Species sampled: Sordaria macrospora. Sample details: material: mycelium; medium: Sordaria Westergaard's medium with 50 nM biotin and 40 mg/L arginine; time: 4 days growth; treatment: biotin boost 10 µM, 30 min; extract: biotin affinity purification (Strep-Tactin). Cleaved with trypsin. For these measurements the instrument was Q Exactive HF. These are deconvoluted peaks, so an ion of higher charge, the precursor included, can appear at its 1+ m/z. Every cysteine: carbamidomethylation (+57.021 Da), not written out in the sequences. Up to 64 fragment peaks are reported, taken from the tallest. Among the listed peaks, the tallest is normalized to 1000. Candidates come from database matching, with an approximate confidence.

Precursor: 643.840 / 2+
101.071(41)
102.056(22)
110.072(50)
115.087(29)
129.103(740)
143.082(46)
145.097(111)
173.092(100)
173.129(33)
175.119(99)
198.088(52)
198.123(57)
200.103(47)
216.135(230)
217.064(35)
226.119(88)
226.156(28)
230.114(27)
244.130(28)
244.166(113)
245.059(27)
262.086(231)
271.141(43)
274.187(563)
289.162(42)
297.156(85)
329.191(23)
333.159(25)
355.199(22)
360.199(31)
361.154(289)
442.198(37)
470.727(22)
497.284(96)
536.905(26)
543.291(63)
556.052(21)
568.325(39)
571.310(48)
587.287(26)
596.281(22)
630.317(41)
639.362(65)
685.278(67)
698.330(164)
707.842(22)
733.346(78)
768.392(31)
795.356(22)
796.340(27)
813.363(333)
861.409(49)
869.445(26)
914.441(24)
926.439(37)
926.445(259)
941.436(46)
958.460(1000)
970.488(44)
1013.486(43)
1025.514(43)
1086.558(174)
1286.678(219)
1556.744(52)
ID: LSKPQTNEDVR (very strong, 99%)
Modified residues: none
Chemical formula: C53H91N17O20
Backbone bonds with an ion: 7 of 10
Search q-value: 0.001
Protein's organism: Sordaria macrospora
Observed mass: 1285.665 Da
Marked peaks: y1 = 175.119; y2 = 274.187; y6 = 733.346; y7 = 861.409; y8 = 958.460; y9 = 1086.558; y10++ = 587.287; b9 = 1013.486; y8-NH3 = 941.436; y8-H2O++ = 470.727; a2 = 173.129; prec = 1286.678; internal PQTNED = 685.278; imm(Q) = 101.071; imm(E) = 102.056